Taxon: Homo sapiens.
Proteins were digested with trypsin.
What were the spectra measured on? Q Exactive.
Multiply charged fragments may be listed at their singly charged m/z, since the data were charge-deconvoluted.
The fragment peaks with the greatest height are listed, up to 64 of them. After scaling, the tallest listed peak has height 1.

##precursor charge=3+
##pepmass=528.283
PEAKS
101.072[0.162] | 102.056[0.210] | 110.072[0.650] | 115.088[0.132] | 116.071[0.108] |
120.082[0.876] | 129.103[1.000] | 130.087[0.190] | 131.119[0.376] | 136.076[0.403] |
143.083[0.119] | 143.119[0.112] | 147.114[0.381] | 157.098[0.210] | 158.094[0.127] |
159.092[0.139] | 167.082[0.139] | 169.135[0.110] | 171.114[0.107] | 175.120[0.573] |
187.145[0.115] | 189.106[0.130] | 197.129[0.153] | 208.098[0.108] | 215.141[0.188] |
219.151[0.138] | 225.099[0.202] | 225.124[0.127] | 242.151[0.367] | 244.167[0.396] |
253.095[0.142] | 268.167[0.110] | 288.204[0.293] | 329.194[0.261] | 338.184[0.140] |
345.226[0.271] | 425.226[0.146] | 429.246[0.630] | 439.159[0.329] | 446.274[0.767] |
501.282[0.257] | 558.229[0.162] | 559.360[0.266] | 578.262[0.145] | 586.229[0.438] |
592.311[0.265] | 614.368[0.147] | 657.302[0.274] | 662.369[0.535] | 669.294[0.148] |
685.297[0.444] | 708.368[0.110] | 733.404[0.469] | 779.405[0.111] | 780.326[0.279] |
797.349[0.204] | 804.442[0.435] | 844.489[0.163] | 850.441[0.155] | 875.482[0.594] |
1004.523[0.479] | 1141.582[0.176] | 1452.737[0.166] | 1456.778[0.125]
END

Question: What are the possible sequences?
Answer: LQISHEAAACITGLR (99%)

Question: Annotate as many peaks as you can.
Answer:
- 175.120: y1
- 288.204: y2
- 345.226: y3
- 446.274: y4
- 559.360: y5
- 662.369: y6
- 733.404: y7
- 804.442: y8
- 875.482: y9
- 1004.523: y10
- 1141.582: y11
- 242.151: b2
- 708.368: b6
- 779.405: b7
- 850.441: b8
- 158.094: y1-17
- 429.246: y4-17
- 1452.737: y14-17
- 225.124: b2-17
- 115.088: int. AA-28
- 143.083: int. AA
- 143.119: int. GL-28
- 171.114: int. GL
- 187.145: int. IT-28
- 197.129: int. IT-18
- 215.141: int. IT
- 225.099: int. SH
- 338.184: int. ISH
- 101.072: Q immonium
- 102.056: E immonium
- 110.072: H immonium